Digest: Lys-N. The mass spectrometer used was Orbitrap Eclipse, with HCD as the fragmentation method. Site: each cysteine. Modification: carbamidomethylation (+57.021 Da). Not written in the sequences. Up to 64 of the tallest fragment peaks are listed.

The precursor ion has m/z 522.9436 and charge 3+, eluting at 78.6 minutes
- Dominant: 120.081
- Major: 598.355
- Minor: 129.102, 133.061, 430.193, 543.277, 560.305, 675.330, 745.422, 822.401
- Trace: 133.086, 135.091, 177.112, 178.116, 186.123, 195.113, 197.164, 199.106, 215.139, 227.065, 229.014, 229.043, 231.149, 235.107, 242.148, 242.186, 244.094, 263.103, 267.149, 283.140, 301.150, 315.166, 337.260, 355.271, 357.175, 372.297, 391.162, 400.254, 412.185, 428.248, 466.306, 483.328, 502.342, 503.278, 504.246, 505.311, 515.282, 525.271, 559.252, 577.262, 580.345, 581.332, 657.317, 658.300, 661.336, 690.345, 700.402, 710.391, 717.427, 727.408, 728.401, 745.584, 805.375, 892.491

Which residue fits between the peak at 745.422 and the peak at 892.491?
The two peaks differ by 147.069; this matches phenylalanine (F), residue mass 147.068.

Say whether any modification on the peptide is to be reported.
Yes, the peptide is modified: deamidation on N8.

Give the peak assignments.
120.08 immonium F; 598.36 b5; 675.33 y6; 745.42 b6; 133.06 y1; 543.28 y5-NH3; 430.19 N[Deamidated]GKE internal; 560.31 y5; 822.40 y7; 728.40 b6-NH3; 581.33 b5-NH3; 186.12 GK internal; 357.18 y3-H2O; 235.11 DF-CO internal; 717.43 a6; 658.30 y6-NH3; 355.27 b3; 428.25 GKEL internal; 483.33 b4; 263.10 DF internal; 301.15 N[Deamidated]GK internal; 244.09 QD internal; 315.17 GKE internal; 504.25 LQDF internal; 657.32 y6-H2O; 337.26 b3-H2O; 727.41 b6-H2O; 580.35 b5-H2O; 805.38 y7-NH3; 242.15 LQ internal; 503.28 y4; 661.34 b11++; 391.16 QDF internal; 892.49 b7; 466.31 b4-NH3; 242.19 b2

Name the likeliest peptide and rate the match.
1. KLLQDFFN[Deamidated]GKELN: almost certain

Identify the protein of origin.
Heat shock-related 70 kDa protein 2 (HSPA2, P54652), residues 351 to 363; the same sequence is also encoded elsewhere (other genes: 2).

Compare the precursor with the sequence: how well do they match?
The deviation from the calculated m/z of 522.9436 is 0.0 ppm.